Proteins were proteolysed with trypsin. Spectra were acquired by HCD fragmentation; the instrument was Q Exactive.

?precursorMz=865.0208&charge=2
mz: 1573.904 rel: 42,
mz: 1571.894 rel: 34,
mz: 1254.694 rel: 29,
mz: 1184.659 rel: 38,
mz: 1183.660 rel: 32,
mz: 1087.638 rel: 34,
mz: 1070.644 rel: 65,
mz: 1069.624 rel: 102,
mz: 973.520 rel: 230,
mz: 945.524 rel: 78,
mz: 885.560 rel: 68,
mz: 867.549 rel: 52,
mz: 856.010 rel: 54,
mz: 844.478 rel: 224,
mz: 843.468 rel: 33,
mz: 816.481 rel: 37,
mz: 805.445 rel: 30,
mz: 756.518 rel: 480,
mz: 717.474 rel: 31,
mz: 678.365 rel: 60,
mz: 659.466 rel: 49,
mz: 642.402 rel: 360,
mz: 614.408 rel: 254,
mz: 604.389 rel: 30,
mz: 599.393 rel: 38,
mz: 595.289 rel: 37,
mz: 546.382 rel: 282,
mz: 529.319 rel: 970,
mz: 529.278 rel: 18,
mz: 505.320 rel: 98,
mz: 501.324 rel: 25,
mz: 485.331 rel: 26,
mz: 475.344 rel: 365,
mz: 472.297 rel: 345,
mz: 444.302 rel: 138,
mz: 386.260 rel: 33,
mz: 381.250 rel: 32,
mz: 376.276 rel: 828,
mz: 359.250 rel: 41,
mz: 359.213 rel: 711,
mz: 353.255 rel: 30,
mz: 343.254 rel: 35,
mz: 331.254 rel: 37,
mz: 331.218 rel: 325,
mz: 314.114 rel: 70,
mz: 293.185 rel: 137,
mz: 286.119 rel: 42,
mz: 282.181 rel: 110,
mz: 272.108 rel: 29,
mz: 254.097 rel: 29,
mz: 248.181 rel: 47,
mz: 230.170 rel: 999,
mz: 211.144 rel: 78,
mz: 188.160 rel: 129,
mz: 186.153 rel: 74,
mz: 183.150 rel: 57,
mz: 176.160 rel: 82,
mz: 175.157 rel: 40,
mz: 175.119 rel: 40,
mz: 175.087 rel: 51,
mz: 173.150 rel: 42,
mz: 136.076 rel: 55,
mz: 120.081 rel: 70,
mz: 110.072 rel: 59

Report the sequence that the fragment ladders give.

The precursor's neutral mass is 1728.027 Da, given m/z 865.0208 and charge 2+.

y ladder, starting at 19.018 for water plus a proton, read from the C-terminus:
y1 376.276: +357.258 = K(+229.16)
y2 475.344: +99.068 = V
y3 546.382: +71.038 = A
y4 659.466: +113.084 = L/I
y5 756.518: +97.052 = P
y6 885.560: +129.042 = E
y? 1087.638: +202.078 = a gap consistent with A + M, or D + S, or T + T
The whole peptide (MH+) lies 641.40 above the last y ion, matching a gap, left open

The b ions, taken from the N-terminus, build up from a proton (1.007):
b1 359.213: +358.206 = E with the terminal +229.16
b2 472.297: +113.084 = L/I
b3 529.319: +57.022 = G
b4 642.402: +113.083 = L/I
b? 844.478: +202.076 = a gap consistent with A + M, or D + S, or T + T
b? 973.520: +129.042 = E
b? 1183.660: +210.140 = a gap consistent with L/I + P
b? 1254.694: +71.034 = A
From the last b ion to the whole peptide (MH+ - H2O): 456.33 = a gap consistent with K(+229.16) + V

Reading, N- to C-terminus: [+229.1629]-ELGL{202.076}EPLAVK[+229.1629] (unresolved stretches are given as masses). L = Leu or Ile.

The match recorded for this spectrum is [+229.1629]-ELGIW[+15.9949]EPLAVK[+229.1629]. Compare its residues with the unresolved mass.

Gap 202.076 -> W[+15.9949] (202.074)
Total: 1728.023 Da calculated, 1728.027 Da from the precursor.

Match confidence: 0.90
Assigned peaks:
376.276: y1
475.344: y2
546.382: y3
659.466: y4
756.518: y5
885.560: y6
1087.638: y7
359.213: b1
472.297: b2
529.319: b3
642.402: b4
844.478: b5
973.520: b6
1183.660: b8
1254.694: b9
359.250: y1-NH3
867.549: y6-H2O
1069.624: y7-H2O
331.218: a1
444.302: a2
501.324: a3
614.408: a4
816.481: a5
945.524: a6
856.010: prec-H2O++
183.150: PL-CO internal
211.144: PL internal
282.181: PLA internal
381.250: PLAV internal
230.170: whole tag
1184.659: b8 M+1